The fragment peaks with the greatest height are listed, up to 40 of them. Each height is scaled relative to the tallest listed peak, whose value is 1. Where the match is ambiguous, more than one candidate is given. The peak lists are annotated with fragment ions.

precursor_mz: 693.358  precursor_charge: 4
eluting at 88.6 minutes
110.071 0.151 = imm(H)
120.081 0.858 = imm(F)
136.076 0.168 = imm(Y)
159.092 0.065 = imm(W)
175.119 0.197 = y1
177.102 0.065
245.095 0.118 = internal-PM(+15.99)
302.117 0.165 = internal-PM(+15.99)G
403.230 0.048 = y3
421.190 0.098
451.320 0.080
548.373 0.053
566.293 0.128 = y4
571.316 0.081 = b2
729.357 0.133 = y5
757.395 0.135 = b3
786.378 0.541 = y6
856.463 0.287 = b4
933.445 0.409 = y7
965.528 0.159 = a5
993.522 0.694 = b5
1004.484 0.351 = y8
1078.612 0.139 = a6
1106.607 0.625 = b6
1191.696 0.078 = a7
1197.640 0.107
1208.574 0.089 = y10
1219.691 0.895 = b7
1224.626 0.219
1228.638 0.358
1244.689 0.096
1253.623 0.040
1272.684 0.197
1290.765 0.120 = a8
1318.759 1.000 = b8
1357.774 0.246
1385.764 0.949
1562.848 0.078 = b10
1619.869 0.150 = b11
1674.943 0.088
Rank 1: (+304.21)-EHWVHILVPM(+15.99)GFAFGYYLDR
Probability: 99%
Alternatives: none
Elemental formula: C127[13C]7H189N29[15N]2O31S | Theoretical neutral mass: 2769.4062 Da | Share of listed intensity explained: 75% | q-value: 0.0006 | Taxon: Rattus norvegicus | Observed mass: 2769.403 Da | Order taken from the database: E1-H2, P9-M10, L18-D19

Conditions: This sample is of Rattus norvegicus origin. The sample: material: hippocampus; time: aged (70 weeks old at start); tmt mix: ethanol gavage and water gavage rats; fraction: 19. Proteins were subjected to digestion with trypsin. Instrument of acquisition: Q Exactive HF.